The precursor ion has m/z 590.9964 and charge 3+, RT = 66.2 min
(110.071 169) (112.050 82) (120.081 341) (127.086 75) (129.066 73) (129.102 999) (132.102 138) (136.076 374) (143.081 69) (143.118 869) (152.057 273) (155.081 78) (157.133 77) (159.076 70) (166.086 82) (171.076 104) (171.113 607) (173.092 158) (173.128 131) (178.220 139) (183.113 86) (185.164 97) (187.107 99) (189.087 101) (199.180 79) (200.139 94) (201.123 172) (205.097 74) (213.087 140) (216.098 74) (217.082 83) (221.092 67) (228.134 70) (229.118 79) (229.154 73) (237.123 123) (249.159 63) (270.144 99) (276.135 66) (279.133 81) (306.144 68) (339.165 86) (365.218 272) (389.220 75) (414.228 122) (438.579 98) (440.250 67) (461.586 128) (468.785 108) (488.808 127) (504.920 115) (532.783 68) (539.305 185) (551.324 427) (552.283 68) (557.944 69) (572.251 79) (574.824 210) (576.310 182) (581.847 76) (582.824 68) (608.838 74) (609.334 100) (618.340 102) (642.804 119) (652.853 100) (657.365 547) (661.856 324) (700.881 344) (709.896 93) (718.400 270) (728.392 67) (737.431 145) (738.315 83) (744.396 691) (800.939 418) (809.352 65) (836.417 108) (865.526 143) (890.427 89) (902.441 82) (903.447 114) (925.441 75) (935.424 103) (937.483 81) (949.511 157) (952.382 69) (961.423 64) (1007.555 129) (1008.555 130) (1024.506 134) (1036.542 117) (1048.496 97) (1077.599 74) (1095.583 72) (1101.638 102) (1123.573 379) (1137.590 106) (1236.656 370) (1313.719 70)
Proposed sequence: AVISSPDPVRGEVVKAF (confidence 0.99)
Mods: none
Elemental formula: C80H131N21O24
Calculated mass: 1769.9676 Da
Share of listed intensity explained: 33%
Backbone bonds with an ion: 9 of 16
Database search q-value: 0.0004
Measured neutral mass: 1769.967 Da
Stretches of unproven order: A1-V2, P8-V14
Assignments: 143.118 -> a2, 744.396 -> y14++, 171.113 -> b2, 657.365 -> y12++, 551.324 -> y10++, 800.939 -> y15++, 700.881 -> y13++, 120.081 -> Imm-F, 365.218 -> y3, 237.123 -> y2, 1101.638 -> y10, 609.334 -> y11++ iso1, 183.113 -> y3++, 166.086 -> y1, 608.838 -> y11++, 1313.719 -> y12, 440.250 -> b5-H2O

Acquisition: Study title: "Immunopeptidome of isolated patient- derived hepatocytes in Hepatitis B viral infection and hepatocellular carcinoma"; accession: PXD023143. Sample from Homo sapiens. Sample conditions: extract: HLA-I bound peptides (immunoprecipitation). The workflow contained no protease digestion step. Acquisition: HCD on Orbitrap Fusion Lumos.